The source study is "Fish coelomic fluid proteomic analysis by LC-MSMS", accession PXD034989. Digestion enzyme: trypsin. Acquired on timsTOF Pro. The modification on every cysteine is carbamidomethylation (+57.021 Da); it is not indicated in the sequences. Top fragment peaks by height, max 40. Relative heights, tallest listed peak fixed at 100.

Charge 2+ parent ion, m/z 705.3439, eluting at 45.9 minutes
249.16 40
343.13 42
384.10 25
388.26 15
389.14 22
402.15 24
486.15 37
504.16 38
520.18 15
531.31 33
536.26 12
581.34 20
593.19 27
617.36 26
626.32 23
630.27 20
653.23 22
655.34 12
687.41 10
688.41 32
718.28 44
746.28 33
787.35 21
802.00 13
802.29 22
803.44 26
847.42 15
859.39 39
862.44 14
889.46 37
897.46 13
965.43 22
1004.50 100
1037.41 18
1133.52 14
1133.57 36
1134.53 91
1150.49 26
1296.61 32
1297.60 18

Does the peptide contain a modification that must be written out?
Nope.

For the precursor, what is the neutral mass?
1408.673 Da, i.e. (m/z − 1.00728) × 2.

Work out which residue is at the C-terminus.
Lysine, written K.

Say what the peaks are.
249.16,a2
388.26,y3
687.41,y6
889.46,y8
1004.50,y9
1133.52,y10
1150.49,b10
1296.61,y11

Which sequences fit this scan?
IYEDSDADLQLK [99%]

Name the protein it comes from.
Inter-alpha-trypsin inhibitor heavy chain 3 (A0A8D0D8F7, Sander lucioperca), residues 447 to 458; the same sequence is also encoded elsewhere (other genes: 4).